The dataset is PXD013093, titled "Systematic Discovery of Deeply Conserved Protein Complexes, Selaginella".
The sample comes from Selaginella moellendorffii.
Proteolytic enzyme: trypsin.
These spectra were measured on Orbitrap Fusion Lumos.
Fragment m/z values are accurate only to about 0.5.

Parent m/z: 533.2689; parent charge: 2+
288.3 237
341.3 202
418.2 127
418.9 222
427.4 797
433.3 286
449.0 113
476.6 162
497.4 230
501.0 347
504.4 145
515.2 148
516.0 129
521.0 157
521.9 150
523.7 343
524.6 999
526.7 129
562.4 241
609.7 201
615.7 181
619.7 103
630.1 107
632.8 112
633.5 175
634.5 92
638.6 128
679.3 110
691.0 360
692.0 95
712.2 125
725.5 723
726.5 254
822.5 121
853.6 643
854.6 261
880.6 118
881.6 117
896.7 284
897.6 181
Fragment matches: 433.3 y5+, 562.4 y6+ +E, 725.5 y7+ +Y, 853.6 y8+ +Q, 427.4 y8++, 341.3 b3+ +LVQ, 504.4 b4+ +Y, 633.5 b5+ +E, 524.6 precursor-H2O++, 634.5 b5+ M+1, 726.5 y7+ M+1, 854.6 y8+ M+1
Best match: LVQYEGGGSR (confidence 99%)
Modifications: none; Monoisotopic mass: 1064.5251 Da; Precursor mass error: -1.7 ppm; Share of listed intensity explained: 50%; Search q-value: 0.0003; Precursor neutral mass: 1064.523 Da